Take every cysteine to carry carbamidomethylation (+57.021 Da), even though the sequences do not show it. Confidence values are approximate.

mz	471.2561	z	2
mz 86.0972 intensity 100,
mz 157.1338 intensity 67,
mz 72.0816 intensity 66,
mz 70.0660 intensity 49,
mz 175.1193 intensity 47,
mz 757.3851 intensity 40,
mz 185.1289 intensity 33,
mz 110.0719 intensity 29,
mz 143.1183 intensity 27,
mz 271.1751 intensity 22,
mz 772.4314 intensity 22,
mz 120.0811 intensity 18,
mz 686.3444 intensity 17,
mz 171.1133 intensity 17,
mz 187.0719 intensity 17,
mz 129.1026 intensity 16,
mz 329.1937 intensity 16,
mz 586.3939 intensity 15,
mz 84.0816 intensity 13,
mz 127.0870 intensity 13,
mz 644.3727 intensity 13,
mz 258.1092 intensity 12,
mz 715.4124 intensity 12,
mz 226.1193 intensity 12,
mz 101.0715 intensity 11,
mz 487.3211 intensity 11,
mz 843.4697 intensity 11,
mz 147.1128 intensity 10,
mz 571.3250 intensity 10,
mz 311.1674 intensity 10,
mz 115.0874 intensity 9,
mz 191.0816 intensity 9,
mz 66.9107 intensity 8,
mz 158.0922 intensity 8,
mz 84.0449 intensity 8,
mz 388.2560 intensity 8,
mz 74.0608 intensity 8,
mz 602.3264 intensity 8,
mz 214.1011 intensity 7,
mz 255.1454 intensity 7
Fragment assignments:
| m/z | ion |
|---|---|
| 175.1193 | y1 |
| 329.1937 | y3 |
| 571.3250 | y5 |
| 686.3444 | y6 |
| 757.3851 | y7 |
| 185.1289 | b2 |
| 158.0922 | y1-NH3 |
| 255.1454 | y2-NH3 |
| 157.1338 | a2 |
| 143.1183 | LG-CO internal |
| 171.1133 | LG internal |
| 187.0719 | AD internal |
| 70.0660 | P immonium |
| 84.0449 | E-H2O immonium |
| 86.0972 | L/I immonium |
Hits:
#1 ALADELGPR (confident, 99%)
Modified residues: none; Elemental formula: C40H68N12O14; Precursor error: -0.2 ppm; Share of listed intensity explained: 55%; Cleavages seen: 5 of 8; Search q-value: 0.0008; Species: Streptomyces rimosus; Precursor neutral mass: 940.498 Da

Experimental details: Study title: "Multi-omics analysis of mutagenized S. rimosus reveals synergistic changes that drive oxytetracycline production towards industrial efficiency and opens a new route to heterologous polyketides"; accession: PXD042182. This one is from Streptomyces rimosus subsp. rimosus. Sample details: material: cells. Peptides were generated by digestion with trypsin. Instrument for these spectra: Q Exactive HF. Peaks come from MaxQuant's processed lists, in which most multiply charged fragments are given as 1+.